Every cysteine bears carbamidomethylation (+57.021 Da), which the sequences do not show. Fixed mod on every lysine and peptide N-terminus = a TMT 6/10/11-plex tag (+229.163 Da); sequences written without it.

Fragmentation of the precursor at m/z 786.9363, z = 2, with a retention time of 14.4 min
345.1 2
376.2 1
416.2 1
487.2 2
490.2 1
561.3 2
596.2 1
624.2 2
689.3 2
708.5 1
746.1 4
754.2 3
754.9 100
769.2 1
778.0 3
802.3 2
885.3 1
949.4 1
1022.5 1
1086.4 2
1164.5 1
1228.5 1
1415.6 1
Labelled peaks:
* 376.2 = y(1) +K
* 490.2 = y(2) +N
* 561.3 = y(3) +A
* 689.3 = y(4) +Q
* 345.1 = b(1) +D
* 416.2 = b(2) +A
* 487.2 = b(3) +A
* 624.2 = b(4) +H
* 754.2 = b(5)-NH3
* 778.0 = precursor-H2O 2+
Matches:
#1 DAAHM(ox)LQANK [fairly high]
Mods: oxidation on M5
Formula: C61[13C]8H115N17[15N]2O20S
Explained intensity: 14%
Protein: Sperm-associated antigen 7 (SPAG7, O75391)
Location: 178-187
Neutral mass: 1571.858 Da

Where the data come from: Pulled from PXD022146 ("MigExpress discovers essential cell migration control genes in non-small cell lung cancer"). Taxon: Homo sapiens. Conditions of this sample: material: cultured cells (cell lysate); medium: RPMI with 10% FBS. Proteins were digested with trypsin. Recorded with CID fragmentation (instrument: Orbitrap Fusion Lumos). Fragment tolerance: 0.5 m/z.